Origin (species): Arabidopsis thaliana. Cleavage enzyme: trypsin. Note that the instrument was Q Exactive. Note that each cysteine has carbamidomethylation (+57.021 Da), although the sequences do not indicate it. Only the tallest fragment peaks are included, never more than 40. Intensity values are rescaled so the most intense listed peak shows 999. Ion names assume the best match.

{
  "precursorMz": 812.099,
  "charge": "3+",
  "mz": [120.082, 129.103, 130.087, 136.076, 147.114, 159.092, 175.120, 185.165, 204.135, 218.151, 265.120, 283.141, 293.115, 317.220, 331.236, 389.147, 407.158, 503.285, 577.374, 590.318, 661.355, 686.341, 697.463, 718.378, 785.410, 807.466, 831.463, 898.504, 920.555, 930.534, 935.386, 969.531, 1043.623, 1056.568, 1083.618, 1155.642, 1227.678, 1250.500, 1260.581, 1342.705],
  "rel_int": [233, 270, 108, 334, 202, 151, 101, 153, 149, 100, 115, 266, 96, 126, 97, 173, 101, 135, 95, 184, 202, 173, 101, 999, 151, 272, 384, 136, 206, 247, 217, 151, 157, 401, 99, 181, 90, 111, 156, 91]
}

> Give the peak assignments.
mz,ion
147.114,y1 +K
218.151,y2 +A
331.236,y3 +L
503.285,y5 +GD
590.318,y6 +S
661.355,y7 +A
718.378,y8 +G
831.463,y9 +L
930.534,y10 +V
1043.623,y11 +I
293.115,b2 +EY
407.158,b3 +N
129.103,y1-H2O
130.087,y1-NH3
389.147,b3-H2O
1260.581,b12-H2O
265.120,a2
136.076,immonium Y

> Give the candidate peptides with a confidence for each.
- EYNPVTETGSLSIIVLGASGDLAK 99%